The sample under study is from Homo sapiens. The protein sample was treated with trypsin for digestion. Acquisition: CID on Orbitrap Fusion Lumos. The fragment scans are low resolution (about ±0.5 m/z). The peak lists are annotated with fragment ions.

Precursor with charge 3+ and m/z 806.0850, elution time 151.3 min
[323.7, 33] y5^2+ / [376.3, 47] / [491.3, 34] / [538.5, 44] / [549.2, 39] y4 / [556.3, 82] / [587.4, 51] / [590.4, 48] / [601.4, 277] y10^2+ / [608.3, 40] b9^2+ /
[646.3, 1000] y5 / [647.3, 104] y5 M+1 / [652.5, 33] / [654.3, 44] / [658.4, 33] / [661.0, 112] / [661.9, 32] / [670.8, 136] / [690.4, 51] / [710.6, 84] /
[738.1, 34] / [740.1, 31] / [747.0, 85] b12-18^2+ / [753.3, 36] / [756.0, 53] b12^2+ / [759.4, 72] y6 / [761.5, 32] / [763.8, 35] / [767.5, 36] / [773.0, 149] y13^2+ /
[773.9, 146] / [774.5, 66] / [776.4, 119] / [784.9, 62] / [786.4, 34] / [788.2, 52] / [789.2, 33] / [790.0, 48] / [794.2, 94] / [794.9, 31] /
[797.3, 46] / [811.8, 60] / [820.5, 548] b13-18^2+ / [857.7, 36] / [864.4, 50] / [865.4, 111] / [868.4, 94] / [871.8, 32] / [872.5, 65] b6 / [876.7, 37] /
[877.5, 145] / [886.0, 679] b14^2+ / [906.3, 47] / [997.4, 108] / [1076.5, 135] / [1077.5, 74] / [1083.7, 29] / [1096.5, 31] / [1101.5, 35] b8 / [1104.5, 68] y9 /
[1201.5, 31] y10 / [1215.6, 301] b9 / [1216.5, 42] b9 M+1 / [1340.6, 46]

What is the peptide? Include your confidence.
[+229.1629]-VSLEDVNDNPPTFIPPNYR
Probability correct: 0.99
Alternatives: n/a

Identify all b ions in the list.
b6, b8, b9, b12 and b14.

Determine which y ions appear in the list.
y4, y5, y6, y9, y10 and y13.